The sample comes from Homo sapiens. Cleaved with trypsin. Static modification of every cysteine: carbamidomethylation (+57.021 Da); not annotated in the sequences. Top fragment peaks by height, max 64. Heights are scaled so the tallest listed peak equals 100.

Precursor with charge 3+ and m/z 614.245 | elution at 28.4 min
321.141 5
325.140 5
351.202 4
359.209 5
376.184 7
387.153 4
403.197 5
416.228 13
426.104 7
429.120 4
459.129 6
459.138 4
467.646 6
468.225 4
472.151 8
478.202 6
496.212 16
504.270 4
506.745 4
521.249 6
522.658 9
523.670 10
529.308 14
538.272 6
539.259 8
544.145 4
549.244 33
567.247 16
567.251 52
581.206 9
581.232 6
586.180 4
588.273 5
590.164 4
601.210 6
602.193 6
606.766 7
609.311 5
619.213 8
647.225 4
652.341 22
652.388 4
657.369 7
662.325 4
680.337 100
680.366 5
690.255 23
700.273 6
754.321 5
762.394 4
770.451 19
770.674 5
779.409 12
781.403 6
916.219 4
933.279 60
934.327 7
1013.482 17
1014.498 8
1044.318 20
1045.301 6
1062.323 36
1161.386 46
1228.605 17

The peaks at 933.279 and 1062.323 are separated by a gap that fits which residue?
The distance between the peaks is 129.044, which fits the residue mass of glutamate (E), 129.043.

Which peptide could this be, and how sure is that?
HAEASAIVEY(+79.97)AY(+79.97)NDK
Certainty: 0.99

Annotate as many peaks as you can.
mz,ion
376.184,y3+
429.120,internal-AY(+79.97)N
468.225,a5+
472.151,internal-VEY(+79.97)
478.202,b5-H2O+
496.212,b5+
522.658,y7-H2O++
539.259,a6+
544.145,internal-AY(+79.97)ND
549.244,b6-H2O+
567.247,b10-H2O++
567.251,b6+
581.206,y8++
601.210,y4-H2O+
602.193,y4-NH3+
619.213,y4+
652.341,a7+
662.325,b7-H2O+
680.337,b7+
690.255,y5+
779.409,b8+
933.279,y6+
1044.318,y7-H2O+
1045.301,y7-NH3+
1062.323,y7+
1161.386,y8+